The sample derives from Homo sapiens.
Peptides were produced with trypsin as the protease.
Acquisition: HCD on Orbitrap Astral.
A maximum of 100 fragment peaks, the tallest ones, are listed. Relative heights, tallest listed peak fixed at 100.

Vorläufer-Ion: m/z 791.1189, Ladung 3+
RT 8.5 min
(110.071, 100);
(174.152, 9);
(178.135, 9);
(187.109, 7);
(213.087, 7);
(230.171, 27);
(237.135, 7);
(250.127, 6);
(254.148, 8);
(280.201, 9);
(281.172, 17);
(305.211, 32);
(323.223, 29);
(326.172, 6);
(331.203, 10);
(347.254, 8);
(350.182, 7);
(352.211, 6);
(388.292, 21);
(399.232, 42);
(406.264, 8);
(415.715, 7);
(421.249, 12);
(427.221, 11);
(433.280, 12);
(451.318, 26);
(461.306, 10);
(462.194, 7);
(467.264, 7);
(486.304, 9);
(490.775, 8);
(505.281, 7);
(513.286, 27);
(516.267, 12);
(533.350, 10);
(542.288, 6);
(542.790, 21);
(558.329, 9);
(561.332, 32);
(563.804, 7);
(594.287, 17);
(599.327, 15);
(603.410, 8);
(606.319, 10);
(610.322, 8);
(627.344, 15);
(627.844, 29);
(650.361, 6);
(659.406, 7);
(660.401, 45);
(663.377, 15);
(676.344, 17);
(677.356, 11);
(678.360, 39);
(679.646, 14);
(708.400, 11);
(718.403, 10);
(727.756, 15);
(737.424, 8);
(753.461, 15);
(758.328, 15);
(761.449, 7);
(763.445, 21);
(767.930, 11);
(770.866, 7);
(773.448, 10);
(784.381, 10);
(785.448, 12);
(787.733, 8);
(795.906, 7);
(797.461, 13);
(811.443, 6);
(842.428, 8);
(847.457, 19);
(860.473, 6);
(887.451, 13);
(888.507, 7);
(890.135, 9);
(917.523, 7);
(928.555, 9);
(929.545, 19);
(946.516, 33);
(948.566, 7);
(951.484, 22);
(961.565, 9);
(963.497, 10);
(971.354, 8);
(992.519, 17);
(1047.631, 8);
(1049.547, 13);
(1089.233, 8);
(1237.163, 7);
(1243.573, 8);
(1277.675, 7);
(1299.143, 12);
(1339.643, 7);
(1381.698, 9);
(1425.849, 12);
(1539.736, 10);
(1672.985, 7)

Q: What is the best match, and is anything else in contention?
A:
* (+304.21)-QQVHVELDVAK(+304.21)PDLTA (0.99)

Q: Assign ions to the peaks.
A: 110.07 is imm(H), 326.17 is int PDL, 399.23 is b4++, 427.22 is int PDLT, 433.28 is b1, 513.29 is b6++, 516.27 is y5, 561.33 is b2, 627.34 is b8++, 660.40 is b3, 785.45 is p-NH3+++, 797.46 is b4, 928.56 is b11++, 948.57 is y6